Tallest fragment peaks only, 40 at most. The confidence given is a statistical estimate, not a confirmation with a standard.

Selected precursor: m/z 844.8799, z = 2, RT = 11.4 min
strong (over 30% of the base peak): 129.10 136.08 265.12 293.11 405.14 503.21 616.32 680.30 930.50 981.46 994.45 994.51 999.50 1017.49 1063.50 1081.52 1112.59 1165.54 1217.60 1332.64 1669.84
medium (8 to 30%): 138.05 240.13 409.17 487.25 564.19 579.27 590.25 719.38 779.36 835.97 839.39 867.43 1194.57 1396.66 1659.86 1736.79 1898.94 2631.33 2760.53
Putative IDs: {"YEDSLSSQVRTQM(ox)E": "99%"}
Mods: oxidation on M13 | Formula: C68H109N19O29S | Theoretical neutral mass: 1687.7359 Da | Protein's organism: Homo sapiens | Observed mass: 1687.745 Da | Order taken from the database: Y1-E2, D3-S4, S7-Q8, T11-E14
Fragment ions:
m/z 1017.49: y9-CH4SO
m/z 1081.52: y9
m/z 293.11: b2
m/z 265.12: a2
m/z 680.30: y5
m/z 136.08: Imm-Y
m/z 1217.60: y11-CH4SO
m/z 1165.54: b10
m/z 1332.64: y12-CH4SO
m/z 405.14: y3-H2O
m/z 1063.50: y9-H2O
m/z 994.45: y8
m/z 779.36: y6
m/z 1396.66: y12
m/z 1194.57: y10
m/z 590.25: b5-H2O

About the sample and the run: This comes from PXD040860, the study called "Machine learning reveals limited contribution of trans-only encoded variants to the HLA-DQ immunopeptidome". The origin of the sample is Homo sapiens. Recorded for this sample: run type: fraction series; strain: IHW09013; material: HLA-homozygous B lymphoblastoid cells; medium: RPMI with 15% fetal bovine serum and sodium pyruvate; extract: HLA-DQ-bound peptides (SPVL3 antibody affinity eluate); fraction: RP-HPLC fraction 20. Enzyme field: none; sample not digested. Mass spectrometer used: TripleTOF 5600.